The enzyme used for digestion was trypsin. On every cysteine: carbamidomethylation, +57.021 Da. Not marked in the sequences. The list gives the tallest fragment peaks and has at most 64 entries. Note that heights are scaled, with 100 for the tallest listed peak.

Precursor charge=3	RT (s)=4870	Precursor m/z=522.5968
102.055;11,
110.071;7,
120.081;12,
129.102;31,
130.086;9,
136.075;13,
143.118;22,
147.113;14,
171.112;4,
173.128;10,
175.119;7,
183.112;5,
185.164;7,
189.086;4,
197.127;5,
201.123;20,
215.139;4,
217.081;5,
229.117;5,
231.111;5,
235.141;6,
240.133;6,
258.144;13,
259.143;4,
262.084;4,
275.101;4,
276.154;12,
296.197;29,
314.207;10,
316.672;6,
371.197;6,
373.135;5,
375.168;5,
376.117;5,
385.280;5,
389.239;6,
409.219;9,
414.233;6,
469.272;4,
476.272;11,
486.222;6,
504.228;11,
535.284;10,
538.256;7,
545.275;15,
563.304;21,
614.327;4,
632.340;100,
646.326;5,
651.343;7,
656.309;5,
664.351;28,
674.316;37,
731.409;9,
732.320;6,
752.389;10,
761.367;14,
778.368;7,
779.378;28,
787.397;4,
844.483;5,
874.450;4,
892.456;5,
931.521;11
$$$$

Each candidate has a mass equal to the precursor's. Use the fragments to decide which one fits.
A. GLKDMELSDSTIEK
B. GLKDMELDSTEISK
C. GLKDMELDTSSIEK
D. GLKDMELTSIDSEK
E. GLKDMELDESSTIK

The answer is C. Match counts for b and y ions: 11 for A, 10 for B, 13 for C, 9 for D and 9 for E.

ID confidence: confident
Fragment ions: 102.055 is imm(E); 129.102 is y1-H2O; 130.086 is y1-NH3; 143.118 is a2; 147.113 is y1; 171.112 is b2; 258.144 is y2-H2O; 276.154 is y2; 375.168 is internal KDM; 376.117 is internal DME; 389.239 is y3; 414.233 is b4; 476.272 is y4; 545.275 is b5; 563.304 is y5; 646.326 is a6; 656.309 is b6-H2O; 664.351 is y6; 674.316 is b6; 761.367 is y7-H2O; 779.378 is y7; 787.397 is b7; 874.450 is y8-H2O; 892.456 is y8
Probable second peptide in the scan: ISLVPPYQK, charge 2, m/z 522.81; its peaks: 201.123 is b2; 314.207 is b3; 535.284 is y4; 632.340 is y5; 731.409 is y6; 931.521 is y8